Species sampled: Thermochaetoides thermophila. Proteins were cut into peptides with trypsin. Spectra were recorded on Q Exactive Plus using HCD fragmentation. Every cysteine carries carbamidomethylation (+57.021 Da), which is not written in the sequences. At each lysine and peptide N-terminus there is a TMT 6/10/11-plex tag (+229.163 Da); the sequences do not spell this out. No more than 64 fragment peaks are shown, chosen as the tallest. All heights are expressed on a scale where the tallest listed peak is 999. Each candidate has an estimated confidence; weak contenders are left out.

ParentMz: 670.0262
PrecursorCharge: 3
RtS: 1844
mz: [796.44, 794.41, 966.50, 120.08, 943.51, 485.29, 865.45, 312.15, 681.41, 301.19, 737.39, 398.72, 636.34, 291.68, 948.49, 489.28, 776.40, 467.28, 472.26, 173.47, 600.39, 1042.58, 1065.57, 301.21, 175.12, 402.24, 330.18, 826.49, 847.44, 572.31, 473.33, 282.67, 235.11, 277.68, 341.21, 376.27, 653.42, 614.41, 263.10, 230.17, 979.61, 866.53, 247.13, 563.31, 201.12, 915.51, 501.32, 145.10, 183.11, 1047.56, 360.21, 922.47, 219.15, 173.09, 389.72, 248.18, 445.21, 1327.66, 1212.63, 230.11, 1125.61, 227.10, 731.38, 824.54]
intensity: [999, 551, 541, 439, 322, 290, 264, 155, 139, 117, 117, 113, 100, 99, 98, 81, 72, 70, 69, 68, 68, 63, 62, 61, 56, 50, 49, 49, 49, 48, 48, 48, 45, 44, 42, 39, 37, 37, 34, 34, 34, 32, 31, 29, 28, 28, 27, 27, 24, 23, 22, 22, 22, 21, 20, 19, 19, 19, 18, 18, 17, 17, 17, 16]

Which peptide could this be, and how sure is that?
{"APSPVDFVTAGTFSGGIR": 0.99}

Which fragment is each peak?
120.08 imm F; 145.10 internal-TA-CO; 173.09 internal-TA; 175.12 y1; 183.11 internal-VT-H2O; 201.12 internal-VT; 230.11 internal-TAG; 230.17 whole tag; 235.11 internal-FS; 263.10 internal-DF; 301.21 b1; 312.15 internal-PVD; 402.24 y4; 467.28 b3-H2O; 485.29 b3; 489.28 y5; 636.34 y6; 653.42 a5; 681.41 b5; 737.39 y7; 776.40 y8-H2O; 794.41 y8; 796.44 b6; 847.44 y9-H2O; 865.45 y9; 915.51 a7; 943.51 b7; 948.49 y10-H2O; 966.50 y10; 1042.58 b8; 1047.56 y11-H2O; 1065.57 y11; 1125.61 b9-H2O; 1212.63 y12; 1327.66 y13

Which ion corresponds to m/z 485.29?
mz=485.29; ion=b3; description=the first 3 residues (APS), charge 1+

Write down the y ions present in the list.
y1, y4, y5, y6, y7, y8, y9, y10, y11, y12 and y13.

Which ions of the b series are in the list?
b1, b3, b5, b6, b7 and b8.

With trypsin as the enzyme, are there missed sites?
The peptide contains none.